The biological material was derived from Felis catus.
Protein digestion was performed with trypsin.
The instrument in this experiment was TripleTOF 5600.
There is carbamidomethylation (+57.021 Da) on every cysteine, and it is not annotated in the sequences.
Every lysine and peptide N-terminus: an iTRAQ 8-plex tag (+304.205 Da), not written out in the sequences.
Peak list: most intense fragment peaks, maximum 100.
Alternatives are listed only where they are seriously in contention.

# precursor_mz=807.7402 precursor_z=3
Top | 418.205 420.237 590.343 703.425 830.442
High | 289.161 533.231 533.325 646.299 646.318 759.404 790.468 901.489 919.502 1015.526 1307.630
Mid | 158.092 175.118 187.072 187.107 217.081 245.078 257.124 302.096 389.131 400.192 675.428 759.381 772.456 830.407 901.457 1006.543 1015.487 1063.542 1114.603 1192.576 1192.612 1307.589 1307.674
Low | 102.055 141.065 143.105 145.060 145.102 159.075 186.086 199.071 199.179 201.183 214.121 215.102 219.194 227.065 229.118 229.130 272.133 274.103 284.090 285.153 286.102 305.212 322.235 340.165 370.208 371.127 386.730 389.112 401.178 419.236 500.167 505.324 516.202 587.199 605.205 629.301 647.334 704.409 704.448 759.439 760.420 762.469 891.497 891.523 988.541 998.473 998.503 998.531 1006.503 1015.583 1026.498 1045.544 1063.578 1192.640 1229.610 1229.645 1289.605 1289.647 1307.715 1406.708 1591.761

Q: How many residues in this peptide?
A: The peptide is 21 residues long.

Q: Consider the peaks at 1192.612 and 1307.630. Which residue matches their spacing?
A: The residue mass of aspartate (D) is 115.027, which matches the gap of 115.018.

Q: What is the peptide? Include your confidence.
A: DLGLSESGEDVNAAILDEGGR [near certain, 99%]

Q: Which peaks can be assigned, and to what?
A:
ion	m/z
y4	418.21
y8	830.44
b1	420.24
b4	703.43
b3	590.34
y10	1015.53
y6	646.32
b10	1307.63
y7	759.40
y9	901.49
y5	533.23
b6	919.50
y3	289.16
b2	533.33
b5	790.47
b5-H2O	772.46
int(GED)	302.10
b7	1006.54
y1-NH3	158.09
int(SGED)	389.13
b8	1063.54
y4-H2O	400.19
y1	175.12
int(DV-CO)	187.11
int(NAA)	257.12
int(GE)	187.07
b9	1192.61
int(ED)	245.08
int(SE)	217.08
y11	1114.60
int(ESG)	274.10
b13	1591.76
int(NA)	186.09
int(GED-H2O)	284.09
int(SE-H2O)	199.07
y3-NH3	272.13
y4-NH3	401.18
y12	1229.61
y10-NH3	998.50
y5-NH3	516.20
b7-H2O	988.54
a2	505.32
b8-H2O	1045.54
int(LD)	229.12
int(SG)	145.06
imm E	102.06
int(VN)	214.12
int(DV)	215.10
b10-H2O	1289.61
int(GE-CO)	159.08
cleaved tag	305.21
y6-NH3	629.30
int(ED-H2O)	227.07
int(NAAI)	370.21
a5	762.47
b11	1406.71

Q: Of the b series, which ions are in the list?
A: b1, b2, b3, b4, b5, b6, b7, b8, b9, b10, b11 and b13.

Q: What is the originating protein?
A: Protein disulfide-isomerase (PDIA4, A0ABI8A4T8), residues 614 to 634.